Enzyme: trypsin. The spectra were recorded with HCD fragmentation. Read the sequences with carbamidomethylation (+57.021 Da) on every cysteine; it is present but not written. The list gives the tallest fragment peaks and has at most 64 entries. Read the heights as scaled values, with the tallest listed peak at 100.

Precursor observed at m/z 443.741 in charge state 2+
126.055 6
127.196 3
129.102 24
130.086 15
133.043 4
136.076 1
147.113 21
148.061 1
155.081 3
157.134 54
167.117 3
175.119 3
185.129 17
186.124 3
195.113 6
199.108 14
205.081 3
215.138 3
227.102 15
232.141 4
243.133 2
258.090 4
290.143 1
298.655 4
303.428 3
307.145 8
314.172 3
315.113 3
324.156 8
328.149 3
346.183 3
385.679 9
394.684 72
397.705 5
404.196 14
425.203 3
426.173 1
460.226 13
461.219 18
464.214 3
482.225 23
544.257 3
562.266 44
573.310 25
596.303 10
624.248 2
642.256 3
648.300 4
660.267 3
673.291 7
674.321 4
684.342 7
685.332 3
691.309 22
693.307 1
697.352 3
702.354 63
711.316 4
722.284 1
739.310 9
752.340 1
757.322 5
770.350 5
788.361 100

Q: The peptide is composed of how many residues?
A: Its length is 8 residues.

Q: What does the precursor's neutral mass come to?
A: 885.467 Da. Working: subtract the proton mass 1.00728 from the m/z, then multiply by 2.

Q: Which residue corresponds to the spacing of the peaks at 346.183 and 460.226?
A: Gap of 114.043 observed, consistent with residue mass 114.043 for asparagine (N).

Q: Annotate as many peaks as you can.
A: {"175.119": "y1 +R", "232.141": "y2 +G", "346.183": "y3 +N", "460.226": "y4 +N", "573.310": "y5 +I", "702.354": "y6 +E", "185.129": "b2 +LA", "314.172": "b3 +E", "684.342": "y6-H2O", "685.332": "y6-NH3", "167.117": "b2-H2O", "157.134": "a2"}

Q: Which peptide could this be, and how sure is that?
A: LAEINNGR
Conf.: 99%
Competing matches: none

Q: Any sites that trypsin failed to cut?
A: No.

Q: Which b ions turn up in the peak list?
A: b2 and b3.